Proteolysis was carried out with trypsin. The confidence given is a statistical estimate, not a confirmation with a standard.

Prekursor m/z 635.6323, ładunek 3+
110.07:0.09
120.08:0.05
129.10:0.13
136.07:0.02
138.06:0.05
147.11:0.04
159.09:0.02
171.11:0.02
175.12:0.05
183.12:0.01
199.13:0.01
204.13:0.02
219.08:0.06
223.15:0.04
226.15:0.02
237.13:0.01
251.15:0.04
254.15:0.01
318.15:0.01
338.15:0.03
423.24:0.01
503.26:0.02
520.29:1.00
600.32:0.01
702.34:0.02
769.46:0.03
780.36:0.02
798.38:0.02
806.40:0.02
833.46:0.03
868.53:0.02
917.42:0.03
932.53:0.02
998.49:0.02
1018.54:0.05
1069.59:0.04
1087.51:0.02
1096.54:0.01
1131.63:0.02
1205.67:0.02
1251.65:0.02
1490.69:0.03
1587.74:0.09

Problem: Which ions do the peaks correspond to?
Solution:
m/z 175.12: y1
m/z 338.15: y2
m/z 780.36: y6
m/z 917.42: y7
m/z 1087.51: y9
m/z 702.34: y13²⁺
m/z 1490.69: y14
m/z 1587.74: y15
m/z 219.08: b2
m/z 318.15: b3
m/z 254.15: b3-CH4SO
m/z 110.07: immonium H

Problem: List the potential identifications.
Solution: AM(ox)VPSGASTGIHEALEM(diox)R [probable]